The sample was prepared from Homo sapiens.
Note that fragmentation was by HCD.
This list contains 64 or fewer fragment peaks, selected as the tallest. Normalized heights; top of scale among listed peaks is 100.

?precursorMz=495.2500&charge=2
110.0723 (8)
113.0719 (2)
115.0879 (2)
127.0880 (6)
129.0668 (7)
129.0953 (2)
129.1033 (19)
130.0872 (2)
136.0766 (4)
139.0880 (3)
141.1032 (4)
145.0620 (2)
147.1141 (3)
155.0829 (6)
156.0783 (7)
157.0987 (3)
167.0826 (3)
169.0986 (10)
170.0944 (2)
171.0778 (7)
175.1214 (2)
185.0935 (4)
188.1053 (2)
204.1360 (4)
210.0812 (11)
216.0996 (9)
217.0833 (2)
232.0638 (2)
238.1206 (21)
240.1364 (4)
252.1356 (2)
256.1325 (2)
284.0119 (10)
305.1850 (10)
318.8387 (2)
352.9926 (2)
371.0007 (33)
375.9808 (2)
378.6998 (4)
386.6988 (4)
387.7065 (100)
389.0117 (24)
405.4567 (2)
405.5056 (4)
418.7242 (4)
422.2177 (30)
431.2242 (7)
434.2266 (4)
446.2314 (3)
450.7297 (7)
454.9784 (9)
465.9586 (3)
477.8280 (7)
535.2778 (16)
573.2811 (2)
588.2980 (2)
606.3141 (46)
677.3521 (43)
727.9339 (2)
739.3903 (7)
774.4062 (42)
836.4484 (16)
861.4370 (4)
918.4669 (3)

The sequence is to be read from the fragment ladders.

Precursor record: m/z 495.2500 | charge 2+ | neutral mass 988.485 Da.

In the y series, reading runs from the C-terminus and begins at water plus a proton (19.018):
y1 147.1141: +128.0963 = K
y2 204.1360: +57.0219 = G
y3 305.1850: +101.0490 = T
y4 434.2266: +129.0416 = E
y5 535.2778: +101.0512 = T
y6 606.3141: +71.0363 = A
y7 677.3521: +71.0380 = A
y8 774.4062: +97.0541 = P
y9 861.4370: +87.0308 = S
y10 918.4669: +57.0299 = G
What is left from the last y ion to MH+: 71.03 = A

b ladder, read from the N-terminal end, beginning with a proton (1.007):
b 129.0668: +128.0595 = a gap that may be Q, or A + G (this step gives no order)
b 216.0996: +87.0328 = S

AGSPAATETGK, calculated mass 988.483 Da, is the peptide that was matched.

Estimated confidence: 0.90
Peaks accounted for:
129.0668: b2
129.1033: y1-H2O
130.0872: y1-NH3
141.1032: PA-CO internal
145.0620: GS internal
147.1141: y1
157.0987: SP-CO internal
167.0826: SP-H2O internal
169.0986: PA internal
185.0935: SP internal
188.1053: a3
204.1360: y2
216.0996: b3
238.1206: SPA-H2O internal
240.1364: PAA internal
256.1325: SPA internal
305.1850: y3
378.6998: y8-H2O++
387.7065: y8++
422.2177: y9-H2O++
431.2242: y9++
434.2266: y4
450.7297: y10-H2O++
535.2778: y5
588.2980: y6-H2O
606.3141: y6
677.3521: y7
774.4062: y8
861.4370: y9
918.4669: y10